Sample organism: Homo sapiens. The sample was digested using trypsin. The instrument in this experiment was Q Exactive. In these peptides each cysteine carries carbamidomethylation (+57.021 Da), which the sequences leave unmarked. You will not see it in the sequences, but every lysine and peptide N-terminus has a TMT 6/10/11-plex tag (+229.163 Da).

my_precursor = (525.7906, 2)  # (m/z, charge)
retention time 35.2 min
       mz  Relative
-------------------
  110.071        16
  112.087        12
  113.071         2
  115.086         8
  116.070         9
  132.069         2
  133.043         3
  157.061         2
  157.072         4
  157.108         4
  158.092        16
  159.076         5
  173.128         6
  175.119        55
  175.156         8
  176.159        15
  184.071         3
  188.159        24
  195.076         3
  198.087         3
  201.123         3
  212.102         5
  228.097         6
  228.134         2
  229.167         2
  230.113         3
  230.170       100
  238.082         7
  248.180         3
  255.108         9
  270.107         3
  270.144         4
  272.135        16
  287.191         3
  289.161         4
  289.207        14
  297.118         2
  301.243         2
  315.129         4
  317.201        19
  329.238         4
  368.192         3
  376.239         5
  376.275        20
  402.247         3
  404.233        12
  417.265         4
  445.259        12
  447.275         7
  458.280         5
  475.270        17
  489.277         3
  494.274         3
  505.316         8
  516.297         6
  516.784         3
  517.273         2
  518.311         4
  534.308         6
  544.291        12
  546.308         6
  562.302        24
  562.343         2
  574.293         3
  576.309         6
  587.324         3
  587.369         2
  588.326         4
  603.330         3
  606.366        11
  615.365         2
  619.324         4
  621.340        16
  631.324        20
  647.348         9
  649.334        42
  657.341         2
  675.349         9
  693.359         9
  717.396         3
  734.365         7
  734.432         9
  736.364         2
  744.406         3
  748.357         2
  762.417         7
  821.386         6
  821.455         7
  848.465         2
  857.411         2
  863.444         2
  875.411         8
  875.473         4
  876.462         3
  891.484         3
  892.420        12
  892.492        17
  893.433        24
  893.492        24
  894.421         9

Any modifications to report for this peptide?
No, nothing to report.

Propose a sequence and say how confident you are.
SSASSLNR
Estimated probability: 0.99

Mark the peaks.
ion	m/z
whole tag	230.170
y1	175.119
b5	649.334
b4	562.302
b5-H2O	631.324
b1	317.201
b3	475.270
a5	621.340
y2-NH3	272.135
y1-NH3	158.092
a1	289.207
imm. R-NH3	112.087
b4-H2O	544.291
b2	404.233
y6	647.348
a3	447.275
b6	762.417
y5	576.309
a4	534.308
a2	376.239
y2	289.161
y1-H2O	157.108
b7	876.462
b6-H2O	744.406
prec-H2O^2	516.784
y3	402.247
y4	489.277
prec-NH3^2	517.273
a7	848.465

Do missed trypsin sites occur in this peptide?
No missed sites.

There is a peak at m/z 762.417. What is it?
m/z 762.417 is labelled b6, which refers to the first 6 residues (SSASSL), charge 1+.

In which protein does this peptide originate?
Eukaryotic translation initiation factor 4 gamma 3 (EIF4G3, O43432), residues 1093 to 1100.

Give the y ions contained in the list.
y1, y2, y3, y4, y5 and y6.